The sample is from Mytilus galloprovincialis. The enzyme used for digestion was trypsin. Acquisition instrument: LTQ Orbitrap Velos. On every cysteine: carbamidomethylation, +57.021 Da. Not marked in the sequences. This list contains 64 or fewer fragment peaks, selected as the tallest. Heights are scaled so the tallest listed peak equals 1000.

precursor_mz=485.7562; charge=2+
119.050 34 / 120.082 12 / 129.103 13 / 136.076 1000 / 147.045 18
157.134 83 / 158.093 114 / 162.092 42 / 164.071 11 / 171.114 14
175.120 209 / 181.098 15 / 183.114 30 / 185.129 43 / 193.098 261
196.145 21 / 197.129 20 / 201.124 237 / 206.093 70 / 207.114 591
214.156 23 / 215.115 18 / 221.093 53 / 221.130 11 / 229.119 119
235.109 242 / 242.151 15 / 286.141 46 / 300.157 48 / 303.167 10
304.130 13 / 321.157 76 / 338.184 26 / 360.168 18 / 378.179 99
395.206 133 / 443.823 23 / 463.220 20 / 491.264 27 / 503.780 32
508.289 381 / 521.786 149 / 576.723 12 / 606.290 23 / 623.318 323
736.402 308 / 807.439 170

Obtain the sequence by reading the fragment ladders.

Precursor record: m/z 485.7562 | charge 2+ | neutral mass 969.498 Da.

For the y series, read from the C-terminus and start from water plus a proton (19.018):
y1 175.120: +156.102 = R
y2 338.184: +163.064 = Y
y3 395.206: +57.022 = G
y4 508.289: +113.083 = L/I
y5 623.318: +115.029 = D
y6 736.402: +113.084 = L/I
y7 807.439: +71.037 = A
Difference between MH+ and the last y ion: 163.07 = Y

Series: b; read from: N-terminus; start: a proton (1.007):
b2 235.109: +234.102 = a gap, perhaps A + Y, or F + S, or H + P
b4 463.220: +228.111 = a gap, perhaps D + L/I, or E + V, or M + P

The peptide assignment is YAIDIGYR, for which the calculated mass is 969.492 Da. Caveat: nothing in these steps tells L from I.

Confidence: 99%
Marked peaks: 136.076 (Y immonium); 157.134 (AI-CO internal); 158.093 (y(1)-NH3); 171.114 (IG internal); 175.120 (y(1)); 185.129 (AI internal); 193.098 (GY-CO internal); 201.124 (ID-CO internal); 207.114 (a(2)); 221.093 (GY internal); 229.119 (ID internal); 235.109 (b(2)); 286.141 (DIG internal); 300.157 (AID internal); 321.157 (y(2)-NH3); 338.184 (y(2)); 378.179 (y(3)-NH3); 395.206 (y(3)); 463.220 (b(4)); 491.264 (y(4)-NH3); 508.289 (y(4)); 606.290 (y(5)-NH3); 623.318 (y(5)); 736.402 (y(6)); 807.439 (y(7))